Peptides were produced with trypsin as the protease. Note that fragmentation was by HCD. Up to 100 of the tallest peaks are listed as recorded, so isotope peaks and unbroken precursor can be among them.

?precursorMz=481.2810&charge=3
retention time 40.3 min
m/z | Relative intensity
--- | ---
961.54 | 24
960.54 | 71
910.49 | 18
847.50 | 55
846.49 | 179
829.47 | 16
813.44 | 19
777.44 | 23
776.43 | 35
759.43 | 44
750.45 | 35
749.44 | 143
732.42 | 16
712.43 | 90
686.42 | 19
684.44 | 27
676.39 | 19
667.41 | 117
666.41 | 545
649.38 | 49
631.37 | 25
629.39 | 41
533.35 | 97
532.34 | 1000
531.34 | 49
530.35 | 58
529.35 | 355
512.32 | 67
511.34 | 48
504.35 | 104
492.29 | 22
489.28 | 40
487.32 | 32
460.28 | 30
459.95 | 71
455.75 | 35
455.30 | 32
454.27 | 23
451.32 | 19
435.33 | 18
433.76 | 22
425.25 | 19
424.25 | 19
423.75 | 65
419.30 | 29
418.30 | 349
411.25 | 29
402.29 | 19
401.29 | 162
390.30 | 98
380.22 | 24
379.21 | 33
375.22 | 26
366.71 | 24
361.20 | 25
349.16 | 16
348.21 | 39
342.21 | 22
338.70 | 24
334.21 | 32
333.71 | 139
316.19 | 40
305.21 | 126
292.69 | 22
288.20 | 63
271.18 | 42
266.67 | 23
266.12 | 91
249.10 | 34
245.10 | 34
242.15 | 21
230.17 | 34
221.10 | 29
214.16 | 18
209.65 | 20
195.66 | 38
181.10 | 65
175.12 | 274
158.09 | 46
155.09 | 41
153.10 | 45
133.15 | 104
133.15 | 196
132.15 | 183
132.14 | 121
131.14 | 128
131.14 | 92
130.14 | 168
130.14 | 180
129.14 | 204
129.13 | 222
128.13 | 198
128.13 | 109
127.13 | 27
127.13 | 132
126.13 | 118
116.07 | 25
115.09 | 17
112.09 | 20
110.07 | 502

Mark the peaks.
imm H (110.07) | imm R-NH3 (112.09) | tag reporter (126.13) | tag reporter (127.13) | tag reporter (127.13) | tag reporter (128.13) | tag reporter (128.13) | tag reporter (129.13) | tag reporter (129.14) | tag reporter (130.14) | tag reporter (130.14) | tag reporter (131.14) | tag reporter (131.14) | tag reporter (132.14) | tag reporter (132.15) | tag reporter (133.15) | tag reporter (133.15) | y1-NH3 (158.09) | y1 (175.12) | internal-QL-CO (214.16) | internal-QL (242.15) | internal-PM[Oxidation] (245.10) | internal-HQ (266.12) | y2-NH3 (271.18) | y2 (288.20) | tag ion (305.21) | y5²⁺ (333.71) | y5²⁺ isotope (334.21) | internal-HQL (379.21) | a1 (390.30) | y3 (401.29) | y3 isotope (402.29) | b1 (418.30) | b1 isotope (419.30) | y7-CH4SO²⁺ (423.75) | y7-CH4SO²⁺ isotope (424.25) | y7²⁺ (455.75) | prec-CH4SO³⁺ (459.95) | prec-CH4SO³⁺ isotope (460.28) | internal-HQLL (492.29) | a2 (504.35) | y4-H2O (511.34) | y4-NH3 (512.32) | y4 (529.35) | y4 isotope (530.35) | b2 (532.34) | b2 isotope (533.35) | b3 (629.39) | y5-NH3 (649.38) | y5 (666.41) | y5 isotope (667.41) | b4-CH4SO (712.43) | y6-CH4SO (749.44) | y6-CH4SO isotope (750.45) | b4 (776.43) | b4 isotope (777.44) | y6 (813.44) | y7-CH4SO (846.49) | y7-CH4SO isotope (847.50) | y7 (910.49) | y8-CH4SO (960.54) | y8-CH4SO isotope (961.54)

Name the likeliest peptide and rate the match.
[TMTpro]-LNPM[Oxidation]HQLLR (high)

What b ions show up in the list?
b1, b2, b3 and b4.